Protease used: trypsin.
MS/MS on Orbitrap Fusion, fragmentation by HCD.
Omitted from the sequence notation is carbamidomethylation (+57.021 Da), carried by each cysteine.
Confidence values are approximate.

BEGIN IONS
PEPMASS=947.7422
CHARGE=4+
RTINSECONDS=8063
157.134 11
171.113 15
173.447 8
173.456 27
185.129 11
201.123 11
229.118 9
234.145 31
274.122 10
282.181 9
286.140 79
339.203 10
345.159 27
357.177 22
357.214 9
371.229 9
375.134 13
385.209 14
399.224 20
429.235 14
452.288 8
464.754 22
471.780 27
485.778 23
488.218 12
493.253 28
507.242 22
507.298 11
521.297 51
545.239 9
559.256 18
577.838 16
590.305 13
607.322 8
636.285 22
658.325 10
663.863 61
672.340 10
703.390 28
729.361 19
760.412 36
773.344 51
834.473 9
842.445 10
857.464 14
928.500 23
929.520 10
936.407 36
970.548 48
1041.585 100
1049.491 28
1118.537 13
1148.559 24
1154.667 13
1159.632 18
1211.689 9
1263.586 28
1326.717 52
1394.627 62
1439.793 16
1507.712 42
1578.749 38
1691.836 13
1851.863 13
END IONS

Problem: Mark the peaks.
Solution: 157.134 = int LA-28 | 171.113 = b2 | 185.129 = int LA | 201.123 = int DL-28 | 229.118 = int DL | 234.145 = y2 | 274.122 = int CL | 282.181 = int PLA | 286.140 = int LGD | 339.203 = int GPLA | 345.159 = int CLA | 357.177 = int ALGD | 375.134 = int DVC | 385.209 = int GLDV | 399.224 = int LGDL | 429.235 = b9^2 | 452.288 = int PLALG | 485.778 = b10^2 | 488.218 = int LDVC | 493.253 = b5 | 507.242 = y5 | 521.297 = b11^2 | 577.838 = b12^2 | 590.305 = b6 | 636.285 = y6 | 663.863 = b14^2 | 703.390 = b7 | 760.412 = b8 | 773.344 = y7 | 857.464 = b9 | 936.407 = y8 | 970.548 = b10 | 1041.585 = b11 | 1049.491 = y9 | 1118.537 = y20^2 | 1148.559 = y10 | 1154.667 = b12 | 1211.689 = b13 | 1263.586 = y11 | 1326.717 = b14 | 1394.627 = y12 | 1439.793 = b15 | 1507.712 = y13 | 1578.749 = y14 | 1691.836 = y15 | 1851.863 = y16

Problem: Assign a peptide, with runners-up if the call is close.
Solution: LGANHPIGPLALGDLIGLDVCLAIMDVLYHETGDSK 0.99

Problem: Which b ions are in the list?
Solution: b2, b5, b6, b7, b8, b9, b10, b11, b12, b13, b14 and b15.

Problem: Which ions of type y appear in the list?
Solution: y2, y5, y6, y7, y8, y9, y10, y11, y12, y13, y14, y15, y16 and y20.

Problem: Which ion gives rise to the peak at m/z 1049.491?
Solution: The peak at m/z 1049.491 is assigned to y9, which represents the last 9 residues (LYHETGDSK), charge 1+.

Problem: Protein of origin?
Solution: 3-hydroxyacyl-CoA dehydrogenase, NAD binding domain protein (hbd, D5RAC0), residues 215 to 250.